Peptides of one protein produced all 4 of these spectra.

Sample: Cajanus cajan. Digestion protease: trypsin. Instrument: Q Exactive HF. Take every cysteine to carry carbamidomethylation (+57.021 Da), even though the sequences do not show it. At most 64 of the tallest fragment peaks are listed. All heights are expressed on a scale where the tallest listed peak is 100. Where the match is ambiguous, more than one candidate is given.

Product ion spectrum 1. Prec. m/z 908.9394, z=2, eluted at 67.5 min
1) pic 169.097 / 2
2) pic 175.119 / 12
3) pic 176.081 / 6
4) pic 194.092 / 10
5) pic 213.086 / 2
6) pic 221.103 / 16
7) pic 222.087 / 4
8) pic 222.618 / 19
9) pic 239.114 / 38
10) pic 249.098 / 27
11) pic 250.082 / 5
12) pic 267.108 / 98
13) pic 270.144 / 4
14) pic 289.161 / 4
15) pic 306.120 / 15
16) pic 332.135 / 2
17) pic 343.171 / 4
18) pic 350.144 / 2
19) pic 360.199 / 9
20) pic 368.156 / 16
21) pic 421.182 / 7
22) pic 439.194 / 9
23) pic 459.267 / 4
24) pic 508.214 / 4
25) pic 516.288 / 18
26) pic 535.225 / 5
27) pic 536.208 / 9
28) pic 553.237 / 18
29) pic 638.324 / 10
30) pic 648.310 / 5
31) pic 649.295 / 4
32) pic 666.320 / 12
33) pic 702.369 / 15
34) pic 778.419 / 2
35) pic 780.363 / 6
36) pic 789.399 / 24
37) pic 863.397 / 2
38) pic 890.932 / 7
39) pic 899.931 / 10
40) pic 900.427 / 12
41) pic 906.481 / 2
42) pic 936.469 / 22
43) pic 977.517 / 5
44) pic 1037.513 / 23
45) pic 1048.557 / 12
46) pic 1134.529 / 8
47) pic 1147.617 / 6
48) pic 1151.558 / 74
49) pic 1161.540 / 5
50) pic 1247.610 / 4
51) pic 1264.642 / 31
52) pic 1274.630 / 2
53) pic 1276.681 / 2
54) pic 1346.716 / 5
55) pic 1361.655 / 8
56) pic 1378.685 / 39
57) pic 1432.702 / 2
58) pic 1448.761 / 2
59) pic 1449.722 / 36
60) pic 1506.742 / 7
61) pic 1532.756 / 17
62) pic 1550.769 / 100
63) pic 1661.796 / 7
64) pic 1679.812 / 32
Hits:
  HETANINTFSWGVANR (0.99)
Annotation: 175.119 (y1), 289.161 (y2), 360.199 (y3), 459.267 (y4), 516.288 (y5), 702.369 (y6), 789.399 (y7), 936.469 (y8), 1037.513 (y9), 1151.558 (y10), 1264.642 (y11), 1378.685 (y12), 1449.722 (y13), 1550.769 (y14), 1679.812 (y15), 267.108 (b2), 368.156 (b3), 439.194 (b4), 553.237 (b5), 666.320 (b6), 780.363 (b7), 343.171 (y3-NH3), 1134.529 (y10-NH3), 1247.610 (y11-NH3), 1361.655 (y12-NH3), 1432.702 (y13-NH3), 1532.756 (y14-H2O), 1661.796 (y15-H2O), 249.098 (b2-H2O), 350.144 (b3-H2O), 421.182 (b4-H2O), 535.225 (b5-H2O), 536.208 (b5-NH3), 648.310 (b6-H2O), 649.295 (b6-NH3), 863.397 (b8-H2O), 239.114 (a2), 638.324 (a6), 899.931 (prec-H2O^2), 900.427 (prec-NH3^2)

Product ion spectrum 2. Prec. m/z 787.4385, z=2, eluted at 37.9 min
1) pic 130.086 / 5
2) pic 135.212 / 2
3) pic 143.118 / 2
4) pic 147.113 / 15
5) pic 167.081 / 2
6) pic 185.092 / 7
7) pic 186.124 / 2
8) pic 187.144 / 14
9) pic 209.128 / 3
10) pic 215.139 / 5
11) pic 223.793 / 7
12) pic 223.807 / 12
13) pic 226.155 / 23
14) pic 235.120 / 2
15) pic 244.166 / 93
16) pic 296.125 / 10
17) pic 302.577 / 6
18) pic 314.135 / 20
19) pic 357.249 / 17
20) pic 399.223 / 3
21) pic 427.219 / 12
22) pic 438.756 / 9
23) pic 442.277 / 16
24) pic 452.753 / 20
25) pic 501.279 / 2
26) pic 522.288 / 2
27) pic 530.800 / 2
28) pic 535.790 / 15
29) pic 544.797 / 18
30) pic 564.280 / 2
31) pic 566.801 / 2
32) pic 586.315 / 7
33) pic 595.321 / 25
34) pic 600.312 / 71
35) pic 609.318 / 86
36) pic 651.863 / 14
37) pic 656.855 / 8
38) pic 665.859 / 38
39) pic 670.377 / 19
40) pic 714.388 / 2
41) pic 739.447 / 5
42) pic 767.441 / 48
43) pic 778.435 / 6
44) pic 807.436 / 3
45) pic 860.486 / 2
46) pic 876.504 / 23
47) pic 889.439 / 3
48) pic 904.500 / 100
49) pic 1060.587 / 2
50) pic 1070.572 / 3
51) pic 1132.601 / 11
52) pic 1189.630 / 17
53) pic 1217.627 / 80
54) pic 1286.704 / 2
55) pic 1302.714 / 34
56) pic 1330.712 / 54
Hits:
  TIARPVEHPSELPK (0.99)
Annotation: 147.113 (y1), 244.166 (y2), 357.249 (y3), 670.377 (y6), 807.436 (y7), 1132.601 (y10), 566.801 (y10^2), 215.139 (b2), 442.277 (b4), 767.441 (b7), 904.500 (b8), 452.753 (b8^2), 501.279 (b9^2), 544.797 (b10^2), 1217.627 (b11), 609.318 (b11^2), 1330.712 (b12), 665.859 (b12^2), 714.388 (b13^2), 130.086 (y1-NH3), 226.155 (y2-H2O), 1070.572 (b10-H2O), 535.790 (b10-H2O^2), 600.312 (b11-H2O^2), 656.855 (b12-H2O^2), 187.144 (a2), 739.447 (a7), 876.504 (a8), 1189.630 (a11), 1302.714 (a12), 778.435 (prec-H2O^2), 167.081 (int. PS-H2O), 185.092 (int. PS), 235.120 (int. HP), 296.125 (int. PSE-H2O), 314.135 (int. PSE), 427.219 (int. PSEL)

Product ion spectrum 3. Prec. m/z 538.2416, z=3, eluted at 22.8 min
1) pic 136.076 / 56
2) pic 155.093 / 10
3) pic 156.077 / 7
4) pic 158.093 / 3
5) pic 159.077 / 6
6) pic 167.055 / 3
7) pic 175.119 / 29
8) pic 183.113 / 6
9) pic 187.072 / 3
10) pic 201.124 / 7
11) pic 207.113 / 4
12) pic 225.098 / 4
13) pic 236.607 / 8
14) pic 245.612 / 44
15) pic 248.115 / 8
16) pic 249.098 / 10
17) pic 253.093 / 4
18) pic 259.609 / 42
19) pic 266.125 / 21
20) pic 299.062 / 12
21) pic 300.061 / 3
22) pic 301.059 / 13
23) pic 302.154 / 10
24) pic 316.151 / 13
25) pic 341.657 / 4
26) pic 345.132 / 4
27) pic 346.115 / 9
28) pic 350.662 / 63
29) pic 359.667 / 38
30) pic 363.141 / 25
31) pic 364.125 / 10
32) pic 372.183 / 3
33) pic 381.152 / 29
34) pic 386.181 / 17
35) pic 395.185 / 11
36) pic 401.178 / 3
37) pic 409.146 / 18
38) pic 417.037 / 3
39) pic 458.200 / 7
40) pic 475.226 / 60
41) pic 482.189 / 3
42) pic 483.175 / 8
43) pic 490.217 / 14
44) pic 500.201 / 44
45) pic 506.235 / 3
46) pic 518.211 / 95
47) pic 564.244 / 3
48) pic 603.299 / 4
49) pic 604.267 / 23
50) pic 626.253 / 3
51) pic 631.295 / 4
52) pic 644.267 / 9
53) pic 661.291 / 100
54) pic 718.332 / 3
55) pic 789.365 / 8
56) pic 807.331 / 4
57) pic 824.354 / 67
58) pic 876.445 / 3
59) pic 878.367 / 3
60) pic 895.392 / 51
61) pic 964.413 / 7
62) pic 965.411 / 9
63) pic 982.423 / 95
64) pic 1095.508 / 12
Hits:
  HQDHISAYGEGNER (0.99)
Annotation: 175.119 (y1), 475.226 (y4), 604.267 (y5), 661.291 (y6), 824.354 (y7), 895.392 (y8), 982.423 (y9), 1095.508 (y10), 266.125 (b2), 381.152 (b3), 518.211 (b4), 259.609 (b4^2), 631.295 (b5), 316.151 (b5^2), 718.332 (b6), 359.667 (b6^2), 789.365 (b7), 395.185 (b7^2), 158.093 (y1-NH3), 401.178 (y3-NH3), 458.200 (y4-NH3), 644.267 (y6-NH3), 807.331 (y7-NH3), 878.367 (y8-NH3), 964.413 (y9-H2O), 248.115 (b2-H2O), 249.098 (b2-NH3), 363.141 (b3-H2O), 364.125 (b3-NH3), 500.201 (b4-H2O), 350.662 (b6-H2O^2), 386.181 (b7-H2O^2), 490.217 (a4), 603.299 (a5), 159.077 (int. SA), 183.113 (int. IS-H2O), 187.072 (int. GE), 201.124 (int. IS), 225.098 (int. DH-CO), 253.093 (int. DH), 136.076 (immonium Y)

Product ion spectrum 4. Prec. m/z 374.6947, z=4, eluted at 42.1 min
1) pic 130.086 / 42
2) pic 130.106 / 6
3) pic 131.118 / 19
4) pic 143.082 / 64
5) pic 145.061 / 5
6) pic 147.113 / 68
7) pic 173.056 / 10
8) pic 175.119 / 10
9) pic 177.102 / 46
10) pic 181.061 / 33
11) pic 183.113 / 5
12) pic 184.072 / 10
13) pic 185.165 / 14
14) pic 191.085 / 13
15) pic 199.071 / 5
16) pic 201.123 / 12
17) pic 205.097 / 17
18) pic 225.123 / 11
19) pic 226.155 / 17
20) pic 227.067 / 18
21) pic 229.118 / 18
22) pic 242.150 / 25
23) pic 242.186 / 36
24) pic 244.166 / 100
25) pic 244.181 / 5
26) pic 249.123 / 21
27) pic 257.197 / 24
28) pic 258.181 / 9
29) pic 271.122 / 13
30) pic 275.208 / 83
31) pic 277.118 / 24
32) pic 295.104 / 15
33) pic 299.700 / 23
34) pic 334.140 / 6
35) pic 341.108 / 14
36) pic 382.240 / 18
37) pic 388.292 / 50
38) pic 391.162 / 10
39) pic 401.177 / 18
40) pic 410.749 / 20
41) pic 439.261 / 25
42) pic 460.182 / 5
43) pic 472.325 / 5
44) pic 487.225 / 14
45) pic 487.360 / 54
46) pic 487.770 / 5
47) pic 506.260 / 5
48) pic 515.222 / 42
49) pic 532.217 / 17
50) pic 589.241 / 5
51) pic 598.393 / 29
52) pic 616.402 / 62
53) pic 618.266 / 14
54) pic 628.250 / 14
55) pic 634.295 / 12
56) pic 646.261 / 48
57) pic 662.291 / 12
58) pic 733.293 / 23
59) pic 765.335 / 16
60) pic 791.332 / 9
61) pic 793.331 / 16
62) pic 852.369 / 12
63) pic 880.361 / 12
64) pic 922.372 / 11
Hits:
  SMREDGGFEVIKK (0.99)
Annotation: 147.113 (y1), 275.208 (y2), 388.292 (y3), 487.360 (y4), 244.181 (y4^2), 616.402 (y5), 382.240 (y6^2), 410.749 (y7^2), 439.261 (y8^2), 733.293 (b7), 880.361 (b8), 130.086 (y1-NH3), 257.197 (y2-H2O), 258.181 (y2-NH3), 598.393 (y5-H2O), 299.700 (y5-H2O^2), 487.770 (y9-H2O^2), 191.085 (a2), 852.369 (a8), 334.140 (int. GFE), 391.162 (int. GGFE), 401.177 (int. RED), 532.217 (int. MRED)

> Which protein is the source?
Glutamine synthetase (KK1_005408, A0A151U0G8).

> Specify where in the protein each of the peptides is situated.
TIARPVEHPSELPK (99-112), SMREDGGFEVIKK (316-328), HQDHISAYGEGNER (337-350), HETANINTFSWGVANR (356-371).

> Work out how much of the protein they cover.
The peptides include 57 of the 432 residues of the protein (13%).